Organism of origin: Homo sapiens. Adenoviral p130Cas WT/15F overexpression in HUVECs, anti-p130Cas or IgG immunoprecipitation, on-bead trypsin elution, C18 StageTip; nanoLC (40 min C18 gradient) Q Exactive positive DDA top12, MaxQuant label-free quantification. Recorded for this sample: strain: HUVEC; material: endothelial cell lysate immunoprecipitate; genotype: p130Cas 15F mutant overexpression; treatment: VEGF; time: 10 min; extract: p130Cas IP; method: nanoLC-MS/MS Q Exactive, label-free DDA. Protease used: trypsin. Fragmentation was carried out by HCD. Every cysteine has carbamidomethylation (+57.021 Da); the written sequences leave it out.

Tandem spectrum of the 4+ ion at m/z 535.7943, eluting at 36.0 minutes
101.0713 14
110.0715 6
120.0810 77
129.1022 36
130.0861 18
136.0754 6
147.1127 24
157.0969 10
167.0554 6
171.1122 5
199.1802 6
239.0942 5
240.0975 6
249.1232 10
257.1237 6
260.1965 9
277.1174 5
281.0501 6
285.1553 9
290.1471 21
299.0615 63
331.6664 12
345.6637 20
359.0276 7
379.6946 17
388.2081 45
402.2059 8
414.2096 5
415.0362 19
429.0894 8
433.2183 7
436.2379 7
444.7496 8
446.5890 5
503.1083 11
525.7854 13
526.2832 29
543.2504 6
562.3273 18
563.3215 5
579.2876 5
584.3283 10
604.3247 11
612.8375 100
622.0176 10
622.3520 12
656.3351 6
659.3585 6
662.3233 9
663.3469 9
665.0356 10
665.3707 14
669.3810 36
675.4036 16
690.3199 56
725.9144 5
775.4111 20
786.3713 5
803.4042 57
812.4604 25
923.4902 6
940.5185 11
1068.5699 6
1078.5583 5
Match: FEREQLLGVQQHLSNTLK
Estimated confidence: confident
Molecular formula: C94H154N28O29
Theoretical neutral mass: 2139.1437 Da
Precursor error: +2.1 ppm
Explained intensity: 71%
Bond coverage: 13 of 17
Protein match: Cytospin-A (SPECC1L, Q69YQ0)
Protein positions: 504-521
Organism: Homo sapiens
Measured neutral mass: 2139.148 Da
Order taken from the database: E4-Q5, L13-T16
Fragment matches: 612.8375 y11++, 120.0810 Imm-F, 803.4042 b6, 690.3199 b5, 129.1022 y1-H2O, 669.3810 y12++, 526.2832 y9-NH3++, 812.4604 y7, 147.1127 y1, 775.4111 a6, 345.6637 b5++, 130.0861 y1-NH3, 675.4036 y6, 665.3707 y17+++ M+1, 101.0713 Imm-Q, 525.7854 y9-H2O++, 622.3520 y16+++ M+1, 604.3247 y11-NH3++, 940.5185 y8, 249.1232 a2, 665.0356 y17+++, 157.0969 int GV, 584.3283 y10++, 622.0176 y16+++, 662.3233 a5, 260.1965 y2, 285.1553 int GVQ, 402.2059 b6++, 433.2183 b3, 110.0715 Imm-H, 656.3351 b11-NH3++, 543.2504 int EREQ, 923.4902 y8-NH3, 1068.5699 y9, 257.1237 int QQ, 446.5890 y12+++, 171.1122 int LG, 786.3713 b6-NH3, 414.2096 int REQ, 277.1174 b2